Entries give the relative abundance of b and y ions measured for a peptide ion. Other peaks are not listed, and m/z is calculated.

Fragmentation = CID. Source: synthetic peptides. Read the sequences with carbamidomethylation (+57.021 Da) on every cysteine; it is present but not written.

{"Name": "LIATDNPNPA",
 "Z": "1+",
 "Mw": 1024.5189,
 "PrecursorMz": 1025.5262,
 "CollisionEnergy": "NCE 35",
 "mzs": [398.203, 512.246, 514.287, 627.273, 628.330, 725.383, 728.321, 799.358, 839.426, 936.479],
 "intensities": [22.0, 14.0, 2.0, 3.0, 23.0, 8.0, 15.0, 39.0, 100.0, 15.0],
 "annotation": ["y4", "y5", "b5", "y6", "b6", "b7", "y7", "y8", "b8", "b9"]}

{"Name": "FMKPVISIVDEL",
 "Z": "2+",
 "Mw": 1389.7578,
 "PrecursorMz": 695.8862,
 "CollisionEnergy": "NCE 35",
 "mzs": [261.145, 279.116, 358.712, 376.171, 407.211, 458.770, 475.240, 504.264, 508.304, 565.818, 588.324, 603.332, 622.352, 630.339, 675.356, 716.416, 788.440, 803.448, 887.508, 916.532, 984.561, 1015.601, 1112.656, 1130.628, 1243.697, 1259.670],
 "intensities": [6.8, 9.1, 6.8, 13.6, 6.8, 6.8, 13.6, 4.5, 15.9, 34.1, 27.3, 27.3, 68.2, 100.0, 56.8, 61.4, 15.9, 18.2, 6.8, 43.2, 40.9, 68.2, 13.6, 36.4, 4.5, 2.3],
 "annotation": ["y2", "b2", "b6^2+", "y3", "b3", "b8^2+", "y4", "b4", "b9^2+", "b10^2+", "y5", "b5", "y11^2+", "b11^2+", "y6", "b6", "y7", "b7", "y8", "b8", "y9", "b9", "y10", "b10", "y11", "b11"]}

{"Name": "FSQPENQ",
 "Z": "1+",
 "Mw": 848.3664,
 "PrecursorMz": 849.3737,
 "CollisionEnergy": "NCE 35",
 "mzs": [261.119, 363.166, 487.215, 589.262, 615.273, 703.305],
 "intensities": [4.0, 1.0, 100.0, 5.0, 8.0, 16.0],
 "annotation": ["y2", "b3", "y4", "b5", "y5", "b6"]}